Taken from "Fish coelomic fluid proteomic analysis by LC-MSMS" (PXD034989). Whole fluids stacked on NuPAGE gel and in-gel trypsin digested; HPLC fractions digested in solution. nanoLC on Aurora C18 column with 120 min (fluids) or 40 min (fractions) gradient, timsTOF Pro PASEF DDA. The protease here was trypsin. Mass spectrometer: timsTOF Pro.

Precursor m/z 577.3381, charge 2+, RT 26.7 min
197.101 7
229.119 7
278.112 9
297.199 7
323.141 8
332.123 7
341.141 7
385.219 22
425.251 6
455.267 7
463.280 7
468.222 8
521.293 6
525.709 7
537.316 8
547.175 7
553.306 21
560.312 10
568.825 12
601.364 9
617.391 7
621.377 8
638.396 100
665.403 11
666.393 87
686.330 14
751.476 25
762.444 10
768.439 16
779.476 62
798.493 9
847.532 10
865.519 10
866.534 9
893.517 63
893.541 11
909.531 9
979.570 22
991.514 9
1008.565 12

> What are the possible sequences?
LDRPALLNNK
How sure: 0.99

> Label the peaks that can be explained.
y(5) = 601.364, y(8)^2+ = 463.280, b(2) = 229.119, b(3) = 385.219, b(5) = 553.306, b(6) = 666.393, b(7) = 779.476, b(8) = 893.517, b(7)-NH3 = 762.444, a(6) = 638.396, a(7) = 751.476, a(8) = 865.519, p-NH3^2+ = 568.825

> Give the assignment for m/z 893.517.
m/z 893.517 is labelled b(8), which refers to the first 8 residues (LDRPALLN), charge 1+.